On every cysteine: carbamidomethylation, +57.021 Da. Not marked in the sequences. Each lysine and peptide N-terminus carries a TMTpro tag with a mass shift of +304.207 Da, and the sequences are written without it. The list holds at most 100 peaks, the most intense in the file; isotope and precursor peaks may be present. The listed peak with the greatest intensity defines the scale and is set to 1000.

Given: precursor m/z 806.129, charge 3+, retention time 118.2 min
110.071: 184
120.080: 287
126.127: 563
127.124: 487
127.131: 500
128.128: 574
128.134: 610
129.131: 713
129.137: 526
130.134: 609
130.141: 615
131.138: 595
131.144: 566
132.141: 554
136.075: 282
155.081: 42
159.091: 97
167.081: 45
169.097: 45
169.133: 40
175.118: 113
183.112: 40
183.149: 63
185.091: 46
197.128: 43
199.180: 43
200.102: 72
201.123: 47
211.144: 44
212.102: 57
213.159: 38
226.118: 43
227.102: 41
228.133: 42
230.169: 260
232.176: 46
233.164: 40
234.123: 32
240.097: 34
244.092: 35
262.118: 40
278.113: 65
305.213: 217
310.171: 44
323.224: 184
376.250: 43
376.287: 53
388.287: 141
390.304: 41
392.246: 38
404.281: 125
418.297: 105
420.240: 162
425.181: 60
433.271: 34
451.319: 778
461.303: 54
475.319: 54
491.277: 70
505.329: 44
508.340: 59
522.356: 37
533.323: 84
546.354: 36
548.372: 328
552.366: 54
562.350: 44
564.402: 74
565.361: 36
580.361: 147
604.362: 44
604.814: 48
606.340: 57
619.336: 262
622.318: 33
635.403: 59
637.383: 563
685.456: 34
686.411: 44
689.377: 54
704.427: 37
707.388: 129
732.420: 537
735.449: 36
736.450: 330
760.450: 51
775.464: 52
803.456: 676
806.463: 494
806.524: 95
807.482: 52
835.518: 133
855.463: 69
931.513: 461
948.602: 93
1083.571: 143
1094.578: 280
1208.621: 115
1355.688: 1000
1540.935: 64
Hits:
1. N[+0.9840]AQLAQYNFILVVGEK 99%
PTMs: deamidation on N1
Chemical formula: C99[13C]14H180N22[15N]4O31
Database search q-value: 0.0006
Stretches of unproven order: none
Annotation: 120.080 imm F, 126.127 tag reporter, 127.124 tag reporter, 127.131 tag reporter, 128.128 tag reporter, 128.134 tag reporter, 129.131 tag reporter, 129.137 tag reporter, 130.134 tag reporter, 130.141 tag reporter, 131.138 tag reporter, 131.144 tag reporter, 132.141 tag reporter, 136.075 imm Y, 200.102 int AQ, 213.159 int LV, 234.123 int NF-CO, 262.118 int NF, 278.113 int YN, 305.213 intact tag, 392.246 a1, 420.240 b1, 425.181 int YNF, 451.319 y1, 491.277 b2, 562.350 y2-H2O, 580.361 y2, 619.336 b3, 637.383 y3, 704.427 a4, 732.420 b4, 736.450 y4, 775.464 a5, 803.456 b5, 835.518 y5, 931.513 b6, 948.602 y6, 1094.578 b7, 1208.621 b8, 1355.688 b9

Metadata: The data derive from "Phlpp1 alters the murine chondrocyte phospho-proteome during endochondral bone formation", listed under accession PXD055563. In terms of species, the sample is from Mus musculus. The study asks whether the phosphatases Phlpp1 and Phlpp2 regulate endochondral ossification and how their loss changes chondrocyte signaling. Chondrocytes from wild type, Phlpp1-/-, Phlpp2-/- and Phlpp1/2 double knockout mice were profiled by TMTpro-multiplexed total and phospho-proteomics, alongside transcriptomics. Sample conditions: material: chondrocytes; extract: total protein (unenriched); fraction: 12. Digestion of the proteins employed trypsin. The spectra were recorded on Orbitrap Fusion Lumos.